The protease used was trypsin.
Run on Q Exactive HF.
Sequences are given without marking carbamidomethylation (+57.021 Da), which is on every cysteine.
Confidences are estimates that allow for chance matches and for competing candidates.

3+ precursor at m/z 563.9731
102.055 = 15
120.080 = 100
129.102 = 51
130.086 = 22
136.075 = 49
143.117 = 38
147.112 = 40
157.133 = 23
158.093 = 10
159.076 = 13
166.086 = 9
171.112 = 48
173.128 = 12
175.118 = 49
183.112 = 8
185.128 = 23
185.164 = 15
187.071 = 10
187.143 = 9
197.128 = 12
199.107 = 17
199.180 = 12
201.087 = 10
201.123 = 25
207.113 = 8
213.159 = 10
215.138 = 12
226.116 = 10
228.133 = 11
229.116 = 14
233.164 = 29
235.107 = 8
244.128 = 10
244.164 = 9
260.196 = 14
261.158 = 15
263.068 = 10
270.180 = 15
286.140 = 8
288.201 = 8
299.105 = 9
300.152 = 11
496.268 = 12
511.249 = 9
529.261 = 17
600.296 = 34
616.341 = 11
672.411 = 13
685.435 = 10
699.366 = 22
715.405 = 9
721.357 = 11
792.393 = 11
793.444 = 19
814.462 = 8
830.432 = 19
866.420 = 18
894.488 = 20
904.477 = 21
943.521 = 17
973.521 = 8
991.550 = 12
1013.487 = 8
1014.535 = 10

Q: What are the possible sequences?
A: AVDKN[+0.9840]AVPTGTDLFLK
Est. probability: 0.98
Other candidates: n/a

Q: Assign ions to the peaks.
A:
mz,ion
147.112,y1
260.196,y2
793.444,y7
894.488,y8
991.550,y9
171.112,b2
286.140,b3
529.261,b5
600.296,b6
699.366,b7
129.102,y1-H2O
130.086,y1-NH3
973.521,y9-H2O
199.107,b4-NH3^2
511.249,b5-H2O
143.117,a2
120.080,immonium F

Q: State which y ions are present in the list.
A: y1, y2, y7, y8 and y9.

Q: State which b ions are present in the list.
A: b2, b3, b5, b6 and b7.

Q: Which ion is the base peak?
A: It is immonium F at m/z 120.080: the immonium ion of phenylalanine.